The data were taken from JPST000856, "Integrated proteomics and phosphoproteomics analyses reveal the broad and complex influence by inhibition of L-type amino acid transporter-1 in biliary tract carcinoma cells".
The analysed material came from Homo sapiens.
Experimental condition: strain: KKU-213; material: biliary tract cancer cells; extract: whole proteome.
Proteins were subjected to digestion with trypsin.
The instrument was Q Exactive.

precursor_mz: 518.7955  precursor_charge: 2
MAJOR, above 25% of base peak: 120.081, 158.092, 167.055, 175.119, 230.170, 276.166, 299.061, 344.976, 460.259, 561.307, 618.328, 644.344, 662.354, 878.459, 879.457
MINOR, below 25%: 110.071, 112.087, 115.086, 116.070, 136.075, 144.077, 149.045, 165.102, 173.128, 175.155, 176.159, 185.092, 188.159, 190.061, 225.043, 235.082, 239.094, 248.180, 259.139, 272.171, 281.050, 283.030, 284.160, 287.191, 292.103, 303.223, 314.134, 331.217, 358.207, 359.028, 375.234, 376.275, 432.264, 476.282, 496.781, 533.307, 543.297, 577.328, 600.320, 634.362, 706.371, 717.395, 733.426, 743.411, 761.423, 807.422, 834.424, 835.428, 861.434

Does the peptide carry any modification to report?
Yes, report a TMT 6/10/11-plex tag on the N-terminus.

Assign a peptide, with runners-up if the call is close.
[+229.1629]-TETTVTR
ID confidence: 0.99

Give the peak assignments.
{"immonium R-NH3": 112.09, "y1-NH3": 158.09, "y1": 175.12, "intact tag": 230.17, "y2-NH3": 259.14, "y2": 276.17, "a1": 303.22, "b1": 331.22, "y3-NH3": 358.21, "y3": 375.23, "a2": 432.26, "b2": 460.26, "y4": 476.28, "a3": 533.31, "b3-H2O": 543.30, "b3": 561.31, "y5": 577.33, "a4": 634.36, "b4-H2O": 644.34, "b4": 662.35, "y6": 706.37, "a5": 733.43, "b5-H2O": 743.41, "b5": 761.42}

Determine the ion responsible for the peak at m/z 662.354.
The ion at m/z 662.354 is b4, corresponding to the first 4 residues (TETT), charge 1+.

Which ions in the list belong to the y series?
y1, y2, y3, y4, y5 and y6.